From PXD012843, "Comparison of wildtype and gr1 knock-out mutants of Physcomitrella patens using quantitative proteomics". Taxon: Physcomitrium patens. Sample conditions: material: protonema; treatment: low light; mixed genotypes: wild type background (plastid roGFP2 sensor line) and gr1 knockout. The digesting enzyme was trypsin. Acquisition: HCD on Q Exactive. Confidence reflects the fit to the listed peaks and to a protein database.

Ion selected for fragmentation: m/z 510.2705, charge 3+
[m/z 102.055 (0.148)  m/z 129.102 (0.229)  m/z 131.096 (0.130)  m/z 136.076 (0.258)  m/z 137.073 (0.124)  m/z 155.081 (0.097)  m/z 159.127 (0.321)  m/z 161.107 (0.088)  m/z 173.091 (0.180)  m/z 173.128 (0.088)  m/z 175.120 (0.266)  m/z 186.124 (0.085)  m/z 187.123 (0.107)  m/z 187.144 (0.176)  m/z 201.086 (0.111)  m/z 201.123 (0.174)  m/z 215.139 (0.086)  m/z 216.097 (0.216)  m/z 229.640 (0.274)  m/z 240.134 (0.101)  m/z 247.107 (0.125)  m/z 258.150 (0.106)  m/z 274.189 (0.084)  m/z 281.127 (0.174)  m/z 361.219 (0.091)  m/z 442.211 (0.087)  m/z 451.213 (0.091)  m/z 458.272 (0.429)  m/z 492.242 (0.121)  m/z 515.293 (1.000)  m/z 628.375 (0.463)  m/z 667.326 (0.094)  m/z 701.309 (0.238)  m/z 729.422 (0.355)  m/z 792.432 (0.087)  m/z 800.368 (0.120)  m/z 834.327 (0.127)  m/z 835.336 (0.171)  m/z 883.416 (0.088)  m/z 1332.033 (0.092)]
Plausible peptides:
- AEKEENVTLGPSVR: 99%
Theoretical neutral mass: 1527.7893 Da
Bonds covered: 9 of 13
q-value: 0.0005
Peaks accounted for: 175.120 -> y_1; 274.189 -> y_2; 361.219 -> y_3; 458.272 -> y_4; 229.640 -> y_4++; 515.293 -> y_5; 258.150 -> y_5++; 628.375 -> y_6; 729.422 -> y_7; 201.086 -> b_2; 701.309 -> b_6; 800.368 -> b_7; 451.213 -> b_8++; 883.416 -> b_8-H2O; 442.211 -> b_8-H2O++; 173.091 -> a_2; 155.081 -> int GP; 173.128 -> int VT-CO; 187.144 -> int TL-CO; 201.123 -> int VT; 215.139 -> int TL; 102.055 -> imm(E)